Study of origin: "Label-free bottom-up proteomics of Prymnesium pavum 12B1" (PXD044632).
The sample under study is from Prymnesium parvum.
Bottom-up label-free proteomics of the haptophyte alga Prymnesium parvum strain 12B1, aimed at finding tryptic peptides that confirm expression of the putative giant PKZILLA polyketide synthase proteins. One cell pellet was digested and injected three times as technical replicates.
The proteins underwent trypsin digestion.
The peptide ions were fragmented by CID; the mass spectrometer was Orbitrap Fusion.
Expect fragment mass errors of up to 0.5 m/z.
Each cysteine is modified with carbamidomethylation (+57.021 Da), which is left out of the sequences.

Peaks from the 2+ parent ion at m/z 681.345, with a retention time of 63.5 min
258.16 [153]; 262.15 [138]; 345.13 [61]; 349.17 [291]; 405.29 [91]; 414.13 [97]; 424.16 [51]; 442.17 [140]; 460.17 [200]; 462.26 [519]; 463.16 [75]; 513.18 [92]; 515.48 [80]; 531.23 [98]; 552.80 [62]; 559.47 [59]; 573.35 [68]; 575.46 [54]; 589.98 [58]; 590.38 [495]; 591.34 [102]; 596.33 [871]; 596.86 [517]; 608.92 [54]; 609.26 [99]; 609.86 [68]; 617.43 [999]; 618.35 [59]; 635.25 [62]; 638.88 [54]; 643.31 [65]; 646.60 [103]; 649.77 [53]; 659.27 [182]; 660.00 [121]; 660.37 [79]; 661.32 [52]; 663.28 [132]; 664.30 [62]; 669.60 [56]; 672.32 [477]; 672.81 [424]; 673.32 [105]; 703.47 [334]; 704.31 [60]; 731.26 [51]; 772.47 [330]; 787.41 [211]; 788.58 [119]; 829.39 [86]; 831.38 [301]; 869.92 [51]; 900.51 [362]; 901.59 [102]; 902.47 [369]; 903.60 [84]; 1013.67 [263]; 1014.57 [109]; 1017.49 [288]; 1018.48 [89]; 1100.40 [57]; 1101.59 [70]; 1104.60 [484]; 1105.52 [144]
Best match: SGLSDAQIQLSDK (prob. 99%)
Modified residues: none | Elemental formula: C56H96N16O23 | Intensity explained: 56% | Bonds covered: 10 of 12 | Protein: Peptidase M50 domain-containing protein (AB1Y20_015797, A0AB34JYX0) | Location: 158-170 | Measured neutral mass: 1360.675 Da
Identified fragments: 258.16 b3, 262.15 y2, 345.13 b4, 349.17 y3, 442.17 b5-H2O, 460.17 b5, 462.26 y4, 463.16 y4 isotope, 513.18 b6-H2O, 531.23 b6, 552.80 y10++, 573.35 y5-NH3, 590.38 y5, 591.34 y5 isotope, 609.26 y11++, 659.27 b7, 672.32 precursor-H2O++, 703.47 y6, 704.31 y6 isotope, 772.47 b8, 831.38 y7, 900.51 b9, 901.59 b9 isotope, 902.47 y8, 903.60 y8 isotope, 1013.67 b10, 1014.57 b10 isotope, 1017.49 y9, 1018.48 y9 isotope, 1104.60 y10, 1105.52 y10 isotope